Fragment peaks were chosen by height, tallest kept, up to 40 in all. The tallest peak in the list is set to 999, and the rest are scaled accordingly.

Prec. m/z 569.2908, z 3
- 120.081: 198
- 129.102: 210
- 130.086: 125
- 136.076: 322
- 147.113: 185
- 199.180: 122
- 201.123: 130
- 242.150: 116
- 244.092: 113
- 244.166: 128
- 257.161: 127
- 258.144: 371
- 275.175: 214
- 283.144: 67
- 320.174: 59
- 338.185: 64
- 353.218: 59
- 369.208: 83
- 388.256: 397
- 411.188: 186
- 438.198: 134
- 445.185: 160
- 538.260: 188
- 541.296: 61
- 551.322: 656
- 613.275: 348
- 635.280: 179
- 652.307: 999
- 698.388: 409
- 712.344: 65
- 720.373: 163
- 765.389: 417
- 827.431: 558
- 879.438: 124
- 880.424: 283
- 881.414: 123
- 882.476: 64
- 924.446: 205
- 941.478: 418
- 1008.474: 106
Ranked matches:
* ISHAENLNEFYLQK (confidence 0.99)
Mods: none
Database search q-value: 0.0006
Source protein: Maternal protein tudor-like isoform X1 (LOC113498000, A0A7E5VZE7)
Taxon: Trichoplusia ni
Neutral mass: 1704.851 Da
Order not shown by the fragments: I1-S2, A4-E5
Fragment assignments: Imm-F 120.081, y1-H2O 129.102, y1-NH3 130.086, Imm-Y 136.076, y1 147.113, b2 201.123, internal-LQ 242.150, internal-EN 244.092, y2-H2O 257.161, y2-NH3 258.144, y2 275.175, b3-H2O 320.174, b3 338.185, y3 388.256, b5 538.260, y4 551.322, b6-NH3 635.280, b6 652.307, y5 698.388, b7 765.389, y6 827.431, b8 879.438, y7-NH3 924.446, y7 941.478, b9 1008.474

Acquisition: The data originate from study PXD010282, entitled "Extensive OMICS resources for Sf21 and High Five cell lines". Species in the dataset: Spodoptera frugiperda and Trichoplusia ni. Conditions of this sample: strain: High Five; material: cells; extract: tryptic peptides, high pH reversed-phase prefractionated; method: MaxQuant Andromeda peak list, HCD FTMS. The digestion used trypsin. Processing: isotope clusters collapsed and converted to charge 1; other peaks left as measured.